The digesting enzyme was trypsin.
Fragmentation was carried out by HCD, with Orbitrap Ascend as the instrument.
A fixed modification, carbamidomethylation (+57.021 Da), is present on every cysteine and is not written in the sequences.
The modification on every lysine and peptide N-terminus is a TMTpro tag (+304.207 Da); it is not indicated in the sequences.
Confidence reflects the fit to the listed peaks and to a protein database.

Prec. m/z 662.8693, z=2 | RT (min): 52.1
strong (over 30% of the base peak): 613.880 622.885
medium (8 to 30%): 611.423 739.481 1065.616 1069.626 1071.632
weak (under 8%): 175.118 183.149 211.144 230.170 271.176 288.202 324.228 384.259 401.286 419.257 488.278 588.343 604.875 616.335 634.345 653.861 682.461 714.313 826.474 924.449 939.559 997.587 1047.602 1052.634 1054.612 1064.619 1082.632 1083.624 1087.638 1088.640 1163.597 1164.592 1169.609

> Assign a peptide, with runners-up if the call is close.
GGS[Phospho]GAPILLR
Confidence: very high, 99%
Close rivals: none

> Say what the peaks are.
prec-H3PO4^2 at 613.880; y5 at 611.423; y7 at 739.481; y1 at 175.118; b5 at 714.313; b5-H3PO4 at 616.335; b3-H3PO4 at 488.278; b7-H3PO4 at 826.474; int. PI-CO at 183.149; prec-H2O^2 at 653.861; y6 at 682.461; b8-H3PO4 at 939.559; y3 at 401.286; y3-NH3 at 384.259; int. PIL at 324.228; y2 at 288.202; b7 at 924.449; b9-H3PO4 at 1052.634; int. PI at 211.144; y2-NH3 at 271.176; b2 at 419.257

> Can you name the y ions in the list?
y1, y2, y3, y5, y6 and y7.

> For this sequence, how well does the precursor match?
The computed m/z is 662.8691; the error is therefore +0.3 ppm.

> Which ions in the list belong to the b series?
b2, b5 and b7.

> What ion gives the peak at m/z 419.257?
Identity of m/z 419.257: b2 - the first 2 residues (GG), charge 1+.